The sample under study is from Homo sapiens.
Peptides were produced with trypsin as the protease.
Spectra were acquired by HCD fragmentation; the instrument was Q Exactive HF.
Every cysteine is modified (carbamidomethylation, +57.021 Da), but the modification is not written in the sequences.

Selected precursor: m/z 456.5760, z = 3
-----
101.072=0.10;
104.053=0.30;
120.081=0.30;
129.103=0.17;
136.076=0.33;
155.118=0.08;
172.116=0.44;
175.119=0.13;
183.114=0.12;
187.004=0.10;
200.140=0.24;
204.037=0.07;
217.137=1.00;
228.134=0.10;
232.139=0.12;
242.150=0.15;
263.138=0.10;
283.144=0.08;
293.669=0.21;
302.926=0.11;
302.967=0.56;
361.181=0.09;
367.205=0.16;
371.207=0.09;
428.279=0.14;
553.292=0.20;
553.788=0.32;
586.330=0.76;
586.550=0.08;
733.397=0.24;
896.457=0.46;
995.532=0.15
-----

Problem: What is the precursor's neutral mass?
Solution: In daltons, 1366.706, from (m/z − 1.00728) × 3.

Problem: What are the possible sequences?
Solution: MIQVYFPKEGR [0.99]

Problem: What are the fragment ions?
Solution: {"imm. Q": 101.072, "imm. M": 104.053, "imm. F": 120.081, "imm. Y": 136.076, "y1": 175.119, "internal QV-CO": 200.140, "a2": 217.137, "internal QV": 228.134, "y2": 232.139, "internal IQ": 242.150, "internal VY": 263.138, "y5 2+": 293.669, "y3": 361.181, "y6 2+": 367.205, "y9-H2O 2+": 553.292, "y9-NH3 2+": 553.788, "y5": 586.330, "y6": 733.397, "y7": 896.457, "y8": 995.532}

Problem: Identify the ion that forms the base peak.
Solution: m/z: 217.137 | Ion: a2 | Description: the first 2 residues (MI), charge 1+, minus CO

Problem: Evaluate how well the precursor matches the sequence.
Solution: Theoretical m/z = 456.5762, thus error = -0.4 ppm.

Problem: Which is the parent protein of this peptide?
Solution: Small ribosomal subunit protein mS22 (MRPS22, P82650), residues 192 to 202.

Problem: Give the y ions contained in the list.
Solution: y1, y2, y3, y5, y6, y7 and y8.